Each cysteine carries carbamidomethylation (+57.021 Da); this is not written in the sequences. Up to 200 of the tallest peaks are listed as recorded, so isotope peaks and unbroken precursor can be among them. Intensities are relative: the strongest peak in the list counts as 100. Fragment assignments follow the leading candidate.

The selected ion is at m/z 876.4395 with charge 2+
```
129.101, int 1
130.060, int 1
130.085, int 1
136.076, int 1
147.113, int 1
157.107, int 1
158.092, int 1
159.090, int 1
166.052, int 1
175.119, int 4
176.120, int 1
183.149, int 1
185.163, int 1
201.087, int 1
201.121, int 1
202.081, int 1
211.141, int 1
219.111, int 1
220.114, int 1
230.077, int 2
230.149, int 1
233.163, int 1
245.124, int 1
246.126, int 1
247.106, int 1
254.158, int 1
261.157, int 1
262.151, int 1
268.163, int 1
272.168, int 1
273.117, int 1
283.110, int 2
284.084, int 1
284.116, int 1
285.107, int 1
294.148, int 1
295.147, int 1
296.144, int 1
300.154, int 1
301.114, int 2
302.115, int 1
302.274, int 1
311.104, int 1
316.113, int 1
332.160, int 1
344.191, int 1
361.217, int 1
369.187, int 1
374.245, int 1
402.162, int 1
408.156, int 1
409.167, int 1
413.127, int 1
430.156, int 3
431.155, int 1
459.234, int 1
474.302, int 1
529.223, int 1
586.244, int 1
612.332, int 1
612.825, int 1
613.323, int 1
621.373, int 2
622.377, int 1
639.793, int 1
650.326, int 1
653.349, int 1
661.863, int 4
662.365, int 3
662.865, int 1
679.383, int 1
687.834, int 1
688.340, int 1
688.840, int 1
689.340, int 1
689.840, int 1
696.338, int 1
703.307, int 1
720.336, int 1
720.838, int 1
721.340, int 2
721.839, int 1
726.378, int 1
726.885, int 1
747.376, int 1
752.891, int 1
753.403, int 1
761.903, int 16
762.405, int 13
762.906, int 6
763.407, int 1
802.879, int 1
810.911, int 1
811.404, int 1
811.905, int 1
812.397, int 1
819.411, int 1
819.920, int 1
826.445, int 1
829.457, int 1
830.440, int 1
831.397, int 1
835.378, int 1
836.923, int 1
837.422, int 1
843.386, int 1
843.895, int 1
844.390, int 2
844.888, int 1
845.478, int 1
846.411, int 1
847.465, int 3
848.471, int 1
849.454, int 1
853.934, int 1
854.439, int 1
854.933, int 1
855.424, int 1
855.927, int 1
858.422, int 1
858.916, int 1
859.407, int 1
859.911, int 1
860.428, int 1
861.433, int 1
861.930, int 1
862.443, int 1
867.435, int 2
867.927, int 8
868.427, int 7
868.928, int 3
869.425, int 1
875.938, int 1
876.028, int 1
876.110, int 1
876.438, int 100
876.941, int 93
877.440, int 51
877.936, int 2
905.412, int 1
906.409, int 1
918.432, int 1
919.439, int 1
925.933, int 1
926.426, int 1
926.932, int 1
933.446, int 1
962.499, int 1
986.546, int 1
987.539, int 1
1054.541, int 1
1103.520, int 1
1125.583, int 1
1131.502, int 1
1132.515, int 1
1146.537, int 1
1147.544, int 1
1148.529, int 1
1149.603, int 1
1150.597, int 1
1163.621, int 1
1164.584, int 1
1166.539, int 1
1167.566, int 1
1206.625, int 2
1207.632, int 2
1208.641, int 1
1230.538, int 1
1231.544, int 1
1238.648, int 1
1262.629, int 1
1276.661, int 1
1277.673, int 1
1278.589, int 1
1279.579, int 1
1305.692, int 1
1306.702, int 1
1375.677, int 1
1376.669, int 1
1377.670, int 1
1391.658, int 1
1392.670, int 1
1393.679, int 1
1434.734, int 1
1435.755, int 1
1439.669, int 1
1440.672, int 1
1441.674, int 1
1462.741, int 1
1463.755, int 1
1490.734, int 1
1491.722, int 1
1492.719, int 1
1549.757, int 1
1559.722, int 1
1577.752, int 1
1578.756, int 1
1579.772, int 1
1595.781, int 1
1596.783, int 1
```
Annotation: 876.438 -> precursor(2+) | 876.941 -> precursor(2+) 13C | 877.440 -> precursor(2+) 13C2 | 761.903 -> y_13(2+) | 762.405 -> y_13(2+) 13C | 867.927 -> precursor-NH3(2+) | 868.427 -> precursor-NH3(2+) 13C | 762.906 -> y_13(2+) 13C2 | 175.119 -> y_1 | 661.863 -> y_11(2+) | 868.928 -> precursor-NH3(2+) 13C2 | 430.156 -> b_4 | 847.465 -> y_7 | 662.365 -> y_11(2+) 13C | 230.077 -> b_2 | 867.435 -> precursor-H2O(2+) | 1206.625 -> y_10-NH3 | 621.373 -> y_5 | 301.114 -> b_3 | 877.936 -> precursor(2+) 13C3 | 1207.632 -> y_10-NH3 13C | 245.124 -> y_2-NH3 | 848.471 -> y_7 13C | 905.412 -> b_8 | 662.865 -> y_11(2+) 13C2 | 1131.502 -> b_10 | 1305.692 -> y_11-NH3 | 136.076 -> immonium Y | 1578.756 -> b_14 13C | 1577.752 -> b_14 | 262.151 -> y_2 | 1132.515 -> b_10 13C | 201.087 -> internal AE | 1306.702 -> y_11-NH3 13C | 1391.658 -> b_12 | 158.092 -> y_1-NH3 | 622.377 -> y_5 13C | 906.409 -> b_8 13C | 612.332 -> y_10(2+) | 431.155 -> b_4 13C | 986.546 -> y_8-NH3 | 810.911 -> y_14-NH3(2+) | 1490.734 -> b_13 | 1208.641 -> y_10-NH3 13C2 | 261.157 -> internal FL | 1278.589 -> b_11 | 1392.670 -> b_12 13C | 1149.603 -> y_9-NH3 | 529.223 -> b_5 | 752.891 -> y_13-H2O(2+) | 413.127 -> b_4-NH3 | 819.411 -> y_14(2+) | 763.407 -> y_13(2+) 13C3 | 361.217 -> y_3 | 474.302 -> y_4 | 402.162 -> a_4 | 157.107 -> y_1-H2O | 653.349 -> y_11-NH3(2+) | 1150.597 -> y_9-NH3 13C | 344.191 -> y_3-NH3 | 1434.734 -> y_12-NH3 | 202.081 -> a_2 | 1579.772 -> b_14 13C2 | 300.154 -> internal AEV | 273.117 -> a_3 | 1549.757 -> a_14 | 316.113 -> internal DAE | 284.084 -> b_3-NH3 | 1393.679 -> b_12 13C2 | 639.793 -> b_11(2+) | 302.115 -> b_3 13C | 819.920 -> y_14(2+) 13C | 869.425 -> precursor-NH3(2+) 13C3 | 586.244 -> b_6 | 176.120 -> y_1 13C | 726.885 -> y_12(2+) 13C | 726.378 -> y_12(2+) | 233.163 -> internal FL-CO | 246.126 -> y_2-NH3 13C | 829.457 -> y_7-H2O | 830.440 -> y_7-NH3 | 696.338 -> b_12(2+)
Best match: NDAEVGYRPEFLVSR [0.99]
Calculated monoisotopic mass: 1750.8638 Da; Precursor error: +0.3 ppm; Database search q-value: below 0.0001; Protein's organism: Ectocarpus siliculosus

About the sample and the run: The sample material stems from Ectocarpus siliculosus. Recorded for this sample: strain: Ec32; material: histones from isolated nuclei; extract: acid-extracted histones, SDS-PAGE gel band, protease digest. Enzymatic digestion was performed using trypsin. For these measurements the instrument was Q Exactive HF-X and fragmentation was done by HCD.